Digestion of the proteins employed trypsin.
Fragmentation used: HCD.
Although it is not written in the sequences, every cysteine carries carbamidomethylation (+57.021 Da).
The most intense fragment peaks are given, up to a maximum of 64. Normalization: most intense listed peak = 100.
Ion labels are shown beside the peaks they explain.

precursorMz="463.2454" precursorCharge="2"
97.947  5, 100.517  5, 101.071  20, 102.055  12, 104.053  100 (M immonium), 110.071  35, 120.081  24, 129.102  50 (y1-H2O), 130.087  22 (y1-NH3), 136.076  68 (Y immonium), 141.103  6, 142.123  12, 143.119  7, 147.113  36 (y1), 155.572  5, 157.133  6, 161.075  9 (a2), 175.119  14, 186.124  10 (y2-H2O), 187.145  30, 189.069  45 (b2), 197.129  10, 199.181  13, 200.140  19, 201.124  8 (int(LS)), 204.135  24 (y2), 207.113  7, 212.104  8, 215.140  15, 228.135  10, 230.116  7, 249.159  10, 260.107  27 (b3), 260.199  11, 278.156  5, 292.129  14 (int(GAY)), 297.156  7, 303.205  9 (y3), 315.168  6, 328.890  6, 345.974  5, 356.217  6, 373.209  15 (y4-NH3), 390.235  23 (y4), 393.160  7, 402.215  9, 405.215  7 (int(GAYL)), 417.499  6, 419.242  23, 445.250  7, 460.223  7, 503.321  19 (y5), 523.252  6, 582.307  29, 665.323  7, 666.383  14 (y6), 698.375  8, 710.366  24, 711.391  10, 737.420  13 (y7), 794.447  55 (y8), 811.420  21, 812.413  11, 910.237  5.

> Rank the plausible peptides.
MGAYLSVGK [near certain, 99%]

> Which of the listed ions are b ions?
b2 and b3.

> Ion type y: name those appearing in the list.
y1, y2, y3, y4, y5, y6, y7 and y8.